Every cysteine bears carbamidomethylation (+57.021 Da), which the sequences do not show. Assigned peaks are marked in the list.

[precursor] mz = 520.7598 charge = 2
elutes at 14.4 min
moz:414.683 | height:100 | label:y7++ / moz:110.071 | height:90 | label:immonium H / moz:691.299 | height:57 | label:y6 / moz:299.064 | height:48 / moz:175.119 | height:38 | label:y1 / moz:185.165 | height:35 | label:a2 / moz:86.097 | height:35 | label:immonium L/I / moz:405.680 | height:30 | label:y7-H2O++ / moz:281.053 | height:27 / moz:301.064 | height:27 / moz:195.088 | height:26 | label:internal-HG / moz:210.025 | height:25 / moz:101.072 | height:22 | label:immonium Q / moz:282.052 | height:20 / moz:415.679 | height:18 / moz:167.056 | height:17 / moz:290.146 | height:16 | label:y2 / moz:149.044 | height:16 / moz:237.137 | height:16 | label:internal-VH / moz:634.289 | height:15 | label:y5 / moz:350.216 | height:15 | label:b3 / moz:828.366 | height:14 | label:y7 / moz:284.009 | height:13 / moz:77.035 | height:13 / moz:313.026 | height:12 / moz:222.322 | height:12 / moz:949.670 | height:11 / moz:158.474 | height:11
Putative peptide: IVHGSQEDR, very strong
Chemical formula: C42H69N15O16
Precursor mass error: +0.4 ppm
Share of listed intensity explained: 65%
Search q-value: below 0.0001
Order taken from the database: I1-V2, S5-E7

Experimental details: Species in the dataset: Streptococcus pneumoniae TIGR4 and Streptococcus pneumoniae D39. Sample conditions: strain: D39; genotype: wild type; material: cell lysate; extract: size-exclusion fractions 4-5, >10 kDa, SDS-PAGE band. The sample was digested using trypsin. MS used: Q Exactive HF.